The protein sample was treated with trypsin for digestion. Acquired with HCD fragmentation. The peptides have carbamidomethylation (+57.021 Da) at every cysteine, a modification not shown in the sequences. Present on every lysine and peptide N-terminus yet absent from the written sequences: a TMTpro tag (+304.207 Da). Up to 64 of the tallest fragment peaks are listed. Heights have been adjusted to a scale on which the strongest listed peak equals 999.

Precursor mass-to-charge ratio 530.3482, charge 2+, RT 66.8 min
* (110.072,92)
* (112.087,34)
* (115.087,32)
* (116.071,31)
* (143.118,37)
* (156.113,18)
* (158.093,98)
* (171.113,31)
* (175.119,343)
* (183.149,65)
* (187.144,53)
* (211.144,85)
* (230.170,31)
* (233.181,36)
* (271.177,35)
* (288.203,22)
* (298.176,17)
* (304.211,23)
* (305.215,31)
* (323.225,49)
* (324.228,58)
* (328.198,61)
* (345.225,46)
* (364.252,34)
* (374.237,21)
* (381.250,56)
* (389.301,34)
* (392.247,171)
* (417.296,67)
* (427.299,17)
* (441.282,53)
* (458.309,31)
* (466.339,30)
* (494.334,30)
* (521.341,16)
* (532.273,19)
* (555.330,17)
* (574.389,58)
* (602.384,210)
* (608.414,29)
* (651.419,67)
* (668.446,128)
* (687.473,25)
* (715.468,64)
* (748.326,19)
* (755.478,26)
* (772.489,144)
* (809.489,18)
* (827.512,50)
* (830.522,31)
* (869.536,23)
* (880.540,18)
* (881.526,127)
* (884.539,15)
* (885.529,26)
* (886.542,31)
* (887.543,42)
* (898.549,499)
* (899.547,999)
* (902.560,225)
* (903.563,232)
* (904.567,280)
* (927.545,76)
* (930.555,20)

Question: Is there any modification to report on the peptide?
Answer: No, nothing to report.

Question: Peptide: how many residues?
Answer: 7 residues in total.

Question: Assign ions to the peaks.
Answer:
ion	m/z
y1 +R	175.119
y2 +L	288.203
y3 +G	345.225
y4 +L	458.309
y6 +PL	668.446
b1 +S	392.247
b3 +PL	602.384
b4 +L	715.468
b5 +G	772.489
y1-NH3	158.093
y2-NH3	271.177
y3-NH3	328.198
y4-NH3	441.282
y6-NH3	651.419
a1	364.252
a3	574.389
a4	687.473
prec-H2O++	521.341
int. PLL	324.228
int. PLLG	381.250
int. PLLGL	494.334
R-NH3 immonium	112.087
intact tag	305.215

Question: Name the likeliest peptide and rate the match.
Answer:
1. SPLLGLR | 0.98

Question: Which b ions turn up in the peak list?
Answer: b1, b3, b4 and b5.

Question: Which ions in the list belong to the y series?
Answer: y1, y2, y3, y4 and y6.